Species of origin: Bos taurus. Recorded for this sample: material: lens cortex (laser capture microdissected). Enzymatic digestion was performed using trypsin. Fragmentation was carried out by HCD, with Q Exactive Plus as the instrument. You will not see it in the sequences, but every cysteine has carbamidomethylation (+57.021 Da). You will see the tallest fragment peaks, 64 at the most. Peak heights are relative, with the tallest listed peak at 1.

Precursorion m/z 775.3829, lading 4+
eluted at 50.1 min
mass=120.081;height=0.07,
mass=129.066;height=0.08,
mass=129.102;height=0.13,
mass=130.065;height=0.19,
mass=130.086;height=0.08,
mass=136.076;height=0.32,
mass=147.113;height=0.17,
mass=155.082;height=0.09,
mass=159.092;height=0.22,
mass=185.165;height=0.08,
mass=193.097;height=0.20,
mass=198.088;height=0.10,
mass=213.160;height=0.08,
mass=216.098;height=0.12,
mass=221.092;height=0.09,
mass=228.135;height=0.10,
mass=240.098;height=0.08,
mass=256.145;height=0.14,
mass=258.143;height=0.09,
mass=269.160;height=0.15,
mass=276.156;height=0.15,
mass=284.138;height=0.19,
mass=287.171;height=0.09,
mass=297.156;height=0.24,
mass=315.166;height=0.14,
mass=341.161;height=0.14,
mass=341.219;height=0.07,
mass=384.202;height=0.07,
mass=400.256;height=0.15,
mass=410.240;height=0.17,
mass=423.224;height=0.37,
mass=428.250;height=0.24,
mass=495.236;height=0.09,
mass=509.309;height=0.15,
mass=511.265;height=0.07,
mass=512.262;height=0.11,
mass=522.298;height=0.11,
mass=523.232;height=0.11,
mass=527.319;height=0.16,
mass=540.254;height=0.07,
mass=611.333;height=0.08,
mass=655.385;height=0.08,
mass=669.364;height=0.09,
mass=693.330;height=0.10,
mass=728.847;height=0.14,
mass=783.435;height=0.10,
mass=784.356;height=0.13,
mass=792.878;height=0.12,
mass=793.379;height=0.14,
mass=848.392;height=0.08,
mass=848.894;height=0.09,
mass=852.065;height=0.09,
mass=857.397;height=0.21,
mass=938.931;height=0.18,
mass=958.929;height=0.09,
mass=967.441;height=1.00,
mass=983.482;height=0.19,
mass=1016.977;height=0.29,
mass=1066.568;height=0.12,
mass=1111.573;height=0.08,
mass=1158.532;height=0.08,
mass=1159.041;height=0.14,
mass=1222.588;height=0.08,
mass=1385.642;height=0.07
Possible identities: {"AGSVLVQAGPWVGYEQANCKGEQFVFEK": 0.99}
Chemical formula: C140H208N36O42S
Intensity explained: 85%
Source protein: Beta-crystallin B2 (CRYBB2, P02522)
Protein positions: 49-76
Precursor neutral mass: 3097.502 Da
Stretches of unproven order: A1-G2, Q7-G9, P10-W11, N18-C19, G21-Q23
Assigned peaks:
mass=120.081;height=0.07 (imm. F),
mass=129.066;height=0.08 (b2),
mass=129.102;height=0.13 (y1-H2O),
mass=130.065;height=0.19 (?),
mass=130.086;height=0.08 (y1-NH3),
mass=136.076;height=0.32 (imm. Y),
mass=147.113;height=0.17 (y1),
mass=155.082;height=0.09 (int(GP)),
mass=159.092;height=0.22 (imm. W),
mass=185.165;height=0.08 (int(VL-CO)),
mass=193.097;height=0.20 (int(GY-CO)),
mass=198.088;height=0.10 (b3-H2O),
mass=213.160;height=0.08 (int(VL)),
mass=216.098;height=0.12 (b3),
mass=221.092;height=0.09 (int(GY)),
mass=228.135;height=0.10 (int(VQ)),
mass=240.098;height=0.08 (?),
mass=256.145;height=0.14 (int(PW-CO)),
mass=258.143;height=0.09 (y2-H2O),
mass=269.160;height=0.15 (?),
mass=276.156;height=0.15 (y2),
mass=284.138;height=0.19 (int(PW)),
mass=287.171;height=0.09 (a4),
mass=297.156;height=0.24 (b4-H2O),
mass=315.166;height=0.14 (b4),
mass=341.161;height=0.14 (int(GPW)),
mass=341.219;height=0.07 (int(LVQ)),
mass=384.202;height=0.07 (?),
mass=400.256;height=0.15 (a5),
mass=410.240;height=0.17 (b5-H2O),
mass=423.224;height=0.37 (y3),
mass=428.250;height=0.24 (b5),
mass=495.236;height=0.09 (?),
mass=509.309;height=0.15 (b6-H2O),
mass=511.265;height=0.07 (?),
mass=512.262;height=0.11 (?),
mass=522.298;height=0.11 (y4),
mass=523.232;height=0.11 (?),
mass=527.319;height=0.16 (b6),
mass=540.254;height=0.07 (?),
mass=611.333;height=0.08 (?),
mass=655.385;height=0.08 (?),
mass=669.364;height=0.09 (y5),
mass=693.330;height=0.10 (y11 2+),
mass=728.847;height=0.14 (y12 2+),
mass=783.435;height=0.10 (b9),
mass=784.356;height=0.13 (?),
mass=792.878;height=0.12 (y13 2+),
mass=793.379;height=0.14 (y13 2+ iso1),
mass=848.392;height=0.08 (y14-H2O 2+),
mass=848.894;height=0.09 (y14-NH3 2+),
mass=852.065;height=0.09 (?),
mass=857.397;height=0.21 (y14 2+),
mass=938.931;height=0.18 (y15 2+),
mass=958.929;height=0.09 (y16-NH3 2+),
mass=967.441;height=1.00 (y16 2+),
mass=983.482;height=0.19 (y8),
mass=1016.977;height=0.29 (y17 2+),
mass=1066.568;height=0.12 (b11),
mass=1111.573;height=0.08 (y9),
mass=1158.532;height=0.08 (y19 2+),
mass=1159.041;height=0.14 (y19 2+ iso1),
mass=1222.588;height=0.08 (?),
mass=1385.642;height=0.07 (y11)